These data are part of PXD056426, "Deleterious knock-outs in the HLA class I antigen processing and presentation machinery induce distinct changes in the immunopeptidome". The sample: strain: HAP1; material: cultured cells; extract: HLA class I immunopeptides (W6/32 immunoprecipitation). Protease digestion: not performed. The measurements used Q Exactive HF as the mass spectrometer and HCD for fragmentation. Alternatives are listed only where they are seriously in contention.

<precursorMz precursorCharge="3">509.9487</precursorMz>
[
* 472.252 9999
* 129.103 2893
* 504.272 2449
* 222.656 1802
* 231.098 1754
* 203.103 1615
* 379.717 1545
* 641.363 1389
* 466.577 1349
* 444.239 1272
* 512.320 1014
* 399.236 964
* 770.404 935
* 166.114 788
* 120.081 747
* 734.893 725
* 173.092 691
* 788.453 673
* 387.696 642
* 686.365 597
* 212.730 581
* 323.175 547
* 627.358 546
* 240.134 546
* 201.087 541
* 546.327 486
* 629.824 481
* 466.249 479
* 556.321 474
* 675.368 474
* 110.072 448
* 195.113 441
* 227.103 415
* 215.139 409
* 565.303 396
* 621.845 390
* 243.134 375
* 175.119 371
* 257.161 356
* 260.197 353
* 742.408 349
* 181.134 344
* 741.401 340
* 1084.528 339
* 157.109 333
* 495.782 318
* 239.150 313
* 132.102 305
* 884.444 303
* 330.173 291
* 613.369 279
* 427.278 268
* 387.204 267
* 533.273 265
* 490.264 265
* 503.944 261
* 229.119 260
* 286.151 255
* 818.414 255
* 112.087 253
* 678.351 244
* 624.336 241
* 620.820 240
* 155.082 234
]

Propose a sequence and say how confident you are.
REILEENAERRL - 0.99

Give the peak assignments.
132.102  y1
222.656  y3²⁺
379.717  y6²⁺
444.239  y7²⁺
565.303  y9²⁺
621.845  y10²⁺
686.365  y11²⁺
286.151  b2
399.236  b3
512.320  b4
641.363  b5
770.404  b6
884.444  b7
1084.528  b9
620.820  b10²⁺
427.278  y3-NH3
556.321  y4-NH3
627.358  y5-NH3
741.401  y6-NH3
624.336  b5-NH3
613.369  a5
742.408  a6
503.944  parent-H2O³⁺
504.272  parent-NH3³⁺
112.087  immonium R-NH3

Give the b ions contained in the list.
b2, b3, b4, b5, b6, b7, b9 and b10.